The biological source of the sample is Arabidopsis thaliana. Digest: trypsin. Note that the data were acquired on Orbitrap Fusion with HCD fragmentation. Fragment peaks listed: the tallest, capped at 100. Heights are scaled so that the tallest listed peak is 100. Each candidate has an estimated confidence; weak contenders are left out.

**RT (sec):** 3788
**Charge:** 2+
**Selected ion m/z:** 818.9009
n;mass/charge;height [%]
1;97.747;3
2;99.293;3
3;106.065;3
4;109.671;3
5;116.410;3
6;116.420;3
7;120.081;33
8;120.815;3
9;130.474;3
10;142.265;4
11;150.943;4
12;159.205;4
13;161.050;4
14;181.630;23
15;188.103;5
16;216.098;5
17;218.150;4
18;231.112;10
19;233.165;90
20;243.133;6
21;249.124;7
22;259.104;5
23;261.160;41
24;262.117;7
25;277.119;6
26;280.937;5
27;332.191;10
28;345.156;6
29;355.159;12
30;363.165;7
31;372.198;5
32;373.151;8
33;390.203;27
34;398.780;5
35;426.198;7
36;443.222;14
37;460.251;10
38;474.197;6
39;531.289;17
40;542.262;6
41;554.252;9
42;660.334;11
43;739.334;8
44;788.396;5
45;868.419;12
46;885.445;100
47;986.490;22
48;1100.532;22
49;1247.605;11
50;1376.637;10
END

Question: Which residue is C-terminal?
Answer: The residue is lysine (K).

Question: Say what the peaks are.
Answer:
| m/z | ion |
|---|---|
| 218.150 | y2 +AK |
| 332.191 | y3 +N |
| 460.251 | y4 +Q |
| 531.289 | y5 +A |
| 660.334 | y6 +E |
| 788.396 | y7 +Q |
| 885.445 | y8 +P |
| 443.222 | y8^2 |
| 986.490 | y9 +T |
| 1100.532 | y10 +N |
| 1247.605 | y11 +F |
| 1376.637 | y12 +E |
| 261.160 | b2 +FI |
| 390.203 | b3 +E |
| 868.419 | y8-NH3 |
| 542.262 | y10-NH3^2 |
| 233.165 | a2 |
| 188.103 | internal NT-CO |
| 216.098 | internal NT |
| 243.133 | internal IE |
| 249.124 | internal EF-CO |
| 262.117 | internal FN |
| 277.119 | internal EF |
| 345.156 | internal FNT-H2O |
| 355.159 | internal PQE |
| 363.165 | internal FNT |
| 426.198 | internal PQEA |
| 120.081 | Imm-F |

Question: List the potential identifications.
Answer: FIEFNTPQEAQNAK (high, 99%)

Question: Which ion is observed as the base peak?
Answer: m/z: 885.445 | Ion: y8 | Description: the last 8 residues (PQEAQNAK), charge 1+